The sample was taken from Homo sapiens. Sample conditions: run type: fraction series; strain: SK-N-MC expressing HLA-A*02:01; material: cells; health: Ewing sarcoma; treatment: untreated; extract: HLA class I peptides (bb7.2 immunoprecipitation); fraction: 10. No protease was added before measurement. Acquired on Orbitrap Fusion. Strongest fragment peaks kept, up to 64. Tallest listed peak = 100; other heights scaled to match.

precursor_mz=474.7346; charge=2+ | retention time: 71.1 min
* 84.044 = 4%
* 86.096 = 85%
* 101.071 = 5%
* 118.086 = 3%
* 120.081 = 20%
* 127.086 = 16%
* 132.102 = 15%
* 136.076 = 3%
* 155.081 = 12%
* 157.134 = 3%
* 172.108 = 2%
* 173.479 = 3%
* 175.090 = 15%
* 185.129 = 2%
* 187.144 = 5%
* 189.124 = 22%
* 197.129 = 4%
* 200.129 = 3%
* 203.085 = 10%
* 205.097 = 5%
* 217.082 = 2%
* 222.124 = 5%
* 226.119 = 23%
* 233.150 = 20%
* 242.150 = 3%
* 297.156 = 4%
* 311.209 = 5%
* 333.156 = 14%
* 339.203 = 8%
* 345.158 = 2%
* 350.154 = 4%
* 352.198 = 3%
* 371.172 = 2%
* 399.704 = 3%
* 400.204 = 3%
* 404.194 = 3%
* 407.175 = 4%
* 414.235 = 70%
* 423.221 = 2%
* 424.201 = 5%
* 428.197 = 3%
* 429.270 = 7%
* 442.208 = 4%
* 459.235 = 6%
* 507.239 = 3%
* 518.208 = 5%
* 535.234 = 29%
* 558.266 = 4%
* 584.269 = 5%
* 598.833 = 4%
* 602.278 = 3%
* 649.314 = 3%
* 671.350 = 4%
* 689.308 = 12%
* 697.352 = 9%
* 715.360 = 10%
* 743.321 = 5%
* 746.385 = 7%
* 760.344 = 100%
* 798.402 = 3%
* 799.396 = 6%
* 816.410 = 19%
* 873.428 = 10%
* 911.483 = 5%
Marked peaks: 84.04 = imm. Q-NH3, 86.10 = imm. L/I, 101.07 = imm. Q, 120.08 = imm. F, 127.09 = int. PG-CO, 155.08 = int. PG, 157.13 = int. AL-CO, 175.09 = a(2), 185.13 = int. AL, 189.12 = y(2), 203.09 = b(2), 205.10 = int. FG, 226.12 = int. QP, 242.15 = y(3)-H2O, 333.16 = int. FGQ, 339.20 = int. PGAL, 350.15 = b(3), 407.18 = b(4), 414.24 = y(5), 507.24 = a(5), 518.21 = b(5)-NH3, 535.23 = b(5), 689.31 = b(7), 743.32 = b(8)-NH3, 746.39 = y(8), 760.34 = b(8), 873.43 = b(9)
Candidate sequences:
1. AMFGQPGALG | 99%
Formula: C42H65N11O12S
Calculated mass: 947.4535 Da
Precursor error: +1.2 ppm
Share of listed intensity explained: 72%
Backbone bonds with an ion: 7 of 9
Protein match: YTH domain-containing family protein 2 (YTHDF2, Q9Y5A9)
Taxon: Homo sapiens
Order taken from the database: A1-M2, P6-G7